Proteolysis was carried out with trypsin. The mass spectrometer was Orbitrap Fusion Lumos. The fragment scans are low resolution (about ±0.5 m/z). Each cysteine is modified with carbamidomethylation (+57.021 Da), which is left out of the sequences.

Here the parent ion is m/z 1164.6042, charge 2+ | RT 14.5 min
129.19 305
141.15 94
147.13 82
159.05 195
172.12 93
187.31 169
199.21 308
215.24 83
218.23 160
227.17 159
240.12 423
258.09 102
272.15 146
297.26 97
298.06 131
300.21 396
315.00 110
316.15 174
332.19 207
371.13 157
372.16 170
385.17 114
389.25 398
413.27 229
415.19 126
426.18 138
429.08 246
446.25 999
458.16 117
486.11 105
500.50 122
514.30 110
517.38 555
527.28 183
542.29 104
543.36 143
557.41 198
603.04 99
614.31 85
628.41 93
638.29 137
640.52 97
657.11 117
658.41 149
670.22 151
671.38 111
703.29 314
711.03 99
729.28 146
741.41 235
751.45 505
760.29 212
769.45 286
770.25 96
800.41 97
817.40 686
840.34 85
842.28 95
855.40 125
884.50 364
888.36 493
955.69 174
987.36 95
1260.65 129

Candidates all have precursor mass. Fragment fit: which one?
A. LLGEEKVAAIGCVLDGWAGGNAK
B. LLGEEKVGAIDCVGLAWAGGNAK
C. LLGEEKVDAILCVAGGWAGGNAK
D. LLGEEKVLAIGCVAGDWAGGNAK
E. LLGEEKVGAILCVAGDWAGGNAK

LLGEEKVDAILCVAGGWAGGNAK, labeled C. Matched b and y fragment ions: 14 for A, 13 for B, 20 for C, 13 for D and 14 for E.

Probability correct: 99%
Peak labels: [(129.19, "y(1)-H2O"), (147.13, "y(1)"), (159.05, "imm W"), (199.21, "a(2)"), (218.23, "y(2)"), (227.17, "b(2)"), (332.19, "y(3)"), (371.13, "y(4)-H2O"), (372.16, "y(4)-NH3"), (385.17, "a(4)"), (389.25, "y(4)"), (413.27, "b(4)"), (446.25, "y(5)"), (514.30, "a(5)"), (517.38, "y(6)"), (542.29, "b(5)"), (703.29, "y(7)"), (741.41, "a(7)"), (751.45, "b(7)-H2O"), (760.29, "y(8)"), (769.45, "b(7)"), (770.25, "b(7) iso1"), (800.41, "y(9)-NH3"), (817.40, "y(9)"), (884.50, "b(8)"), (888.36, "y(10)"), (1260.65, "y(13)")]